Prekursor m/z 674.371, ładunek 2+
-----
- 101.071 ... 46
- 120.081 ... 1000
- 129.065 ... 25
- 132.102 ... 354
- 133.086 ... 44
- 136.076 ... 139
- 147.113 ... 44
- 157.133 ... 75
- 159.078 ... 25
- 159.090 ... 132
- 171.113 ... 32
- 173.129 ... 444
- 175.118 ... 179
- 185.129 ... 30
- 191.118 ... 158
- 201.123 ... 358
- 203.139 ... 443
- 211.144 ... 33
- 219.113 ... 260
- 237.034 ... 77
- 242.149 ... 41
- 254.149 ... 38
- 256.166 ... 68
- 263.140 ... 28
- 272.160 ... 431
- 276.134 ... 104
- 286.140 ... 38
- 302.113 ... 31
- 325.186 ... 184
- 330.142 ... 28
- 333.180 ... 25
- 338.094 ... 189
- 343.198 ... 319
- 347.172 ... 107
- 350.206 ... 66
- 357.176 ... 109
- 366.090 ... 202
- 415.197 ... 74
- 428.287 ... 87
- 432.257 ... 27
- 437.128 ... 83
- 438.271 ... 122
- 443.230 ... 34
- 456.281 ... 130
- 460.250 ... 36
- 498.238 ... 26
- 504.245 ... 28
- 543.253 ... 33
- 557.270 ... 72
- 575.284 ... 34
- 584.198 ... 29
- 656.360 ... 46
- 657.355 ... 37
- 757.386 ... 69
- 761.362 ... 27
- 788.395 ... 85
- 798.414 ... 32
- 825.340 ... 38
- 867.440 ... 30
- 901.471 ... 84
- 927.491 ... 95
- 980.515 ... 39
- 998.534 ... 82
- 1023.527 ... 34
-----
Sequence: SLAALWDLGAFAL, 0.99
Elemental formula: C65H98N14O17 | Monoisotopic mass: 1346.7234 Da | Share of listed intensity explained: 74% | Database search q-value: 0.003 | Protein match: Very long-chain specific acyl-CoA dehydrogenase, mitochondrial (PSYICH_LOCUS4411, A0A9P0CMP5) | Residues: 109-121 | Neutral mass: 1346.727 Da | Cleavage: one end was not made by the enzyme
Assignments:
101.071	int(GA-CO)
120.081	imm(F)
129.065	int(GA)
132.102	y1
159.090	imm(W)
171.113	int(LG)
173.129	a2
185.129	y2-H2O
191.118	int(AF-CO)
201.123	b2
203.139	y2
219.113	int(AF)
242.149	int(LGA)
254.149	b3-H2O
256.166	int(LAA)
272.160	b3
276.134	int(GAF)
286.140	int(DLG)
302.113	int(WD)
325.186	b4-H2O
343.198	b4
347.172	int(GAFA)
350.206	y3
357.176	int(DLGA)
415.197	int(LWD)
428.287	a5
438.271	b5-H2O
456.281	b5
757.386	b7
927.491	b9
980.515	b10-H2O
998.534	b10

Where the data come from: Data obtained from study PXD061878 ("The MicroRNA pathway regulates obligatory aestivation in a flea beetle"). The sample is from Psylliodes chrysocephalus. Peptides were generated by digestion with trypsin. Fragment spectra were generated by HCD and measured on Q Exactive.